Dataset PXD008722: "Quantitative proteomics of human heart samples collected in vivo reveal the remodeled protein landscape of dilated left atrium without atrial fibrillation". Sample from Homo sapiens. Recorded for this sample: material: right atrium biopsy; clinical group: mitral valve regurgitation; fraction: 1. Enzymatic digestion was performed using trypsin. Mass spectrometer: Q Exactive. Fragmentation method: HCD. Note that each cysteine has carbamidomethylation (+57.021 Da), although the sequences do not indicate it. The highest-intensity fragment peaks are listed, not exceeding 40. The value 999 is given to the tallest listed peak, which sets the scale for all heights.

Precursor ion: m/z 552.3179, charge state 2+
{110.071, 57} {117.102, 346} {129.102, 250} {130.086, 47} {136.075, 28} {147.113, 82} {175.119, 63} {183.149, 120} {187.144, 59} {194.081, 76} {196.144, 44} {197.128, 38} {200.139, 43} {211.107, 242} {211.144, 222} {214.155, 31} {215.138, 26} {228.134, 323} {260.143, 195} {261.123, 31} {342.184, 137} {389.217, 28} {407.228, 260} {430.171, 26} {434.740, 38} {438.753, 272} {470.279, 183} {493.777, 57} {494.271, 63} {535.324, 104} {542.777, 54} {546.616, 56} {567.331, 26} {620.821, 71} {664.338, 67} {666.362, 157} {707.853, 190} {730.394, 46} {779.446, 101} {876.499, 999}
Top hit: VQPLMKPYK
Reliability: very strong, 99%
Modifications: none
Formula: C52H86N12O12S
Precursor error: +0.3 ppm
Matched intensity: 75%
Bond coverage: 6 of 8
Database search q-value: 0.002
Source protein: Ryanodine receptor 2 (RYR2, Q92736)
Location: 2753-2761
Fragment annotation: 876.499 y7, 228.134 b2, 438.753 y7^2, 407.228 y3, 129.102 y1-H2O, 211.107 b2-NH3, 211.144 int. PL, 260.143 int. MK, 470.279 int. PLMK, 666.362 y5, 342.184 int. PLM, 183.149 int. PL-CO, 535.324 y4, 779.446 y6, 147.113 y1, 494.271 y8-NH3^2, 130.086 y1-NH3, 730.394 int. PLMKPY, 200.139 a2, 261.123 int. PY, 136.075 immonium Y, 389.217 b7-NH3^2, 567.331 int. PLMKP